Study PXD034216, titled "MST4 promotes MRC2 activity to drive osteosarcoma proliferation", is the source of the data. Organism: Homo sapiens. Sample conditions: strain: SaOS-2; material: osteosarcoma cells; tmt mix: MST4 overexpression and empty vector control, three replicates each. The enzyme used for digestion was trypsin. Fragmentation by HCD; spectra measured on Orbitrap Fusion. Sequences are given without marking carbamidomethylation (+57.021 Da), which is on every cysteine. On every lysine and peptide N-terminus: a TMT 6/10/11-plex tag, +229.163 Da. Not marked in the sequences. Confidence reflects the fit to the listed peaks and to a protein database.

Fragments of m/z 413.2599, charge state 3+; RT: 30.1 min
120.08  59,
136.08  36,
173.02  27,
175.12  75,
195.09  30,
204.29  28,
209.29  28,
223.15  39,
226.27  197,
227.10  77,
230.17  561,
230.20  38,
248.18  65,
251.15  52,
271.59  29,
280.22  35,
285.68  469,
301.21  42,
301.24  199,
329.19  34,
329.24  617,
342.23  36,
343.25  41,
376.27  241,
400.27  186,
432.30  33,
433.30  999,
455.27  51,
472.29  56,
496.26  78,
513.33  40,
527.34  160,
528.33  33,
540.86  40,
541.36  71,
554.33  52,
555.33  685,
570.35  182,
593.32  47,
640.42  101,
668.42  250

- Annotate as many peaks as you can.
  [(376.27, "y1"), (433.30, "y2"), (570.35, "y3"), (285.68, "y3^2"), (455.27, "y6^2"), (329.24, "b1"), (555.33, "b3"), (668.42, "b4"), (301.24, "a1"), (527.34, "a3"), (640.42, "a4"), (195.09, "internal HG"), (223.15, "internal LH-28"), (227.10, "internal PE"), (251.15, "internal LH"), (230.17, "cleaved tag")]

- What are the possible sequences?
  - VPELHGK (95%)